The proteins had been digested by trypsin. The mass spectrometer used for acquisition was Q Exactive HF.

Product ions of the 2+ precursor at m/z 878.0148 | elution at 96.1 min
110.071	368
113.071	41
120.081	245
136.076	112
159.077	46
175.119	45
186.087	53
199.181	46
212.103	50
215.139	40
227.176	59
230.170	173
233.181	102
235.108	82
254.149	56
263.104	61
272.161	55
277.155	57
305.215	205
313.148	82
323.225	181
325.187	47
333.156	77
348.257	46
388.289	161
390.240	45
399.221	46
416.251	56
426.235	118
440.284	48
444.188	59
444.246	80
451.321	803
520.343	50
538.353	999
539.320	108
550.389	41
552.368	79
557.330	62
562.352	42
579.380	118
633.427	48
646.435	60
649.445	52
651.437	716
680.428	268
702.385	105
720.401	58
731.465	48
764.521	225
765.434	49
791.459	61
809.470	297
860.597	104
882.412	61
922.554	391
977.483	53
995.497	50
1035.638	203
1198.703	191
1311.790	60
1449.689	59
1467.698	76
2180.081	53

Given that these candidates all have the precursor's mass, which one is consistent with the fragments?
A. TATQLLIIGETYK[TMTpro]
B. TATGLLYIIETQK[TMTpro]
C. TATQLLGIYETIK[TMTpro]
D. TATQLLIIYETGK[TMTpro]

B fits best.

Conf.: high
What each peak is:
451.321	y(1)
579.380	y(2)
680.428	y(3)
809.470	y(4)
922.554	y(5)
1035.638	y(6)
1198.703	y(7)
1311.790	y(8)
444.246	b(5)
557.330	b(6)
720.401	b(7)
562.352	y(2)-NH3
791.459	y(4)-H2O
313.148	b(4)-H2O
426.235	b(5)-H2O
539.320	b(6)-H2O
702.385	b(7)-H2O
416.251	a(5)
254.149	int TGL-H2O
272.161	int TGL
390.240	int LLY
136.076	immonium Y
305.215	cleaved tag